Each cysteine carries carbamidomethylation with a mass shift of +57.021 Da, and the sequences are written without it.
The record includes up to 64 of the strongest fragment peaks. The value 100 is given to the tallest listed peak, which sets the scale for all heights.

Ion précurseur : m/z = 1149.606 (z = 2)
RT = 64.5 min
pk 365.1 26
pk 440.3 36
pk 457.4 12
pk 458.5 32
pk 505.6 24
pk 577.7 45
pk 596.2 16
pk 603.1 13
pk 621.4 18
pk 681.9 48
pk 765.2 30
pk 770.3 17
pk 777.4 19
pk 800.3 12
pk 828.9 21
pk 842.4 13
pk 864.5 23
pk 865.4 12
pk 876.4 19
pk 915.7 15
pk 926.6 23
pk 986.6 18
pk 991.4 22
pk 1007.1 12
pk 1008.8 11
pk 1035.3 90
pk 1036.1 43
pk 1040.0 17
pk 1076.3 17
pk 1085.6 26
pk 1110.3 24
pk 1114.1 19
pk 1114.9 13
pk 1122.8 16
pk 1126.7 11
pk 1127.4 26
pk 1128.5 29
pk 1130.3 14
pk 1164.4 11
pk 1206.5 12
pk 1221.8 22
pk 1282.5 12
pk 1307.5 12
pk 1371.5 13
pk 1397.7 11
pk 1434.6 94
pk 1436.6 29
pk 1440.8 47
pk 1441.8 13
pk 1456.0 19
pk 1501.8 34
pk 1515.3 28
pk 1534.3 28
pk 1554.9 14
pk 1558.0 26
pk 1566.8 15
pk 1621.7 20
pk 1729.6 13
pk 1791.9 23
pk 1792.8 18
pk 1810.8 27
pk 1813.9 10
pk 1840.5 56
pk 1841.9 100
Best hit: IDATSASVLASRFDVSGYPTIK, 99%
Mods: none; Chemical formula: C102H164N26O34; Theoretical neutral mass: 2297.1903 Da; Matched intensity: 33%; Bonds covered: 10 of 21; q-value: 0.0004; Source protein: Protein disulfide-isomerase A4 (PDIA4, P13667); Organism: Homo sapiens; Measured neutral mass: 2297.197 Da
Labelled peaks: b14 = 1434.6, y20++ = 1035.3, b18 = 1840.5, y13 = 1440.8, y4-H2O = 440.3, y4 = 458.5, y7 = 765.2, y17 = 1810.8, y8 = 864.5, y14++ = 777.4, y5 = 621.4, y13 iso1 = 1441.8, y8 iso1 = 865.4, y11 = 1282.5, y10 = 1126.7

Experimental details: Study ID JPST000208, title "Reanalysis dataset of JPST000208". Organism: Homo sapiens. Recorded for this sample: material: cultured cells; health: colorectal cancer; mixed cell lines: SW480 (non-metastatic) and SW620 (metastatic). The digestion used trypsin. Note that the instrument was LTQ Orbitrap Velos. Low-resolution MS/MS; allow 0.5 m/z on fragment masses.